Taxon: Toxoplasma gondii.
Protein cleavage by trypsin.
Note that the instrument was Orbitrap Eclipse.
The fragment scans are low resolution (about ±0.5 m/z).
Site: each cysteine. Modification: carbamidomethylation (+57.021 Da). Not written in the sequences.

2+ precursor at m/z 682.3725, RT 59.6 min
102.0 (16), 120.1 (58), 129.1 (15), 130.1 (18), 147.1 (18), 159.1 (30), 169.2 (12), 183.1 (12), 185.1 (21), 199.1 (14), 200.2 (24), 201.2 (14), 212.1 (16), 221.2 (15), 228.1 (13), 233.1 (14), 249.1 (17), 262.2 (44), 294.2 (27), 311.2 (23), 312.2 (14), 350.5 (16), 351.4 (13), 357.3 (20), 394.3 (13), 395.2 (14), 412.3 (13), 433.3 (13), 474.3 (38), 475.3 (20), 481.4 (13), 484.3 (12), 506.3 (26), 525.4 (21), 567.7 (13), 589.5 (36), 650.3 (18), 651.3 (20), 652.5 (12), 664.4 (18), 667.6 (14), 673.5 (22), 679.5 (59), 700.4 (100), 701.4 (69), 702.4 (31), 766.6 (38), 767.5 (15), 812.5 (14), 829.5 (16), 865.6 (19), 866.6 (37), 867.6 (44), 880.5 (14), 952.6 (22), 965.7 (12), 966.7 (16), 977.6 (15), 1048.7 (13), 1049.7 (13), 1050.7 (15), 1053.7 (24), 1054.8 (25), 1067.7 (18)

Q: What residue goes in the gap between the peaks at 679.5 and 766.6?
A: The two peaks differ by 87.1; this matches serine (S), residue mass 87.0.

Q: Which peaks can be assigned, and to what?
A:
ion	m/z
y1-H2O	129.1
y1	147.1
immonium W	159.1
b2	212.1
b3-NH3	294.2
b3	311.2
y3	357.3
b4-H2O	394.3
b4-NH3	395.2
b4	412.3
p-H2O++	673.5
y6	679.5
y7	766.6
y7 iso1	767.5
y8	952.6
y9	1053.7

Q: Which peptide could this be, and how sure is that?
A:
- NPVTWSPPQPLK [0.99]

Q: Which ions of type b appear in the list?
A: b2, b3 and b4.

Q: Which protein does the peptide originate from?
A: Uncharacterized protein (TGME49_246720, A0A125YIW9), residues 256 to 267.

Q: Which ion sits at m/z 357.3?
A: m/z 357.3 is y3: the last 3 residues (PLK), charge 1+.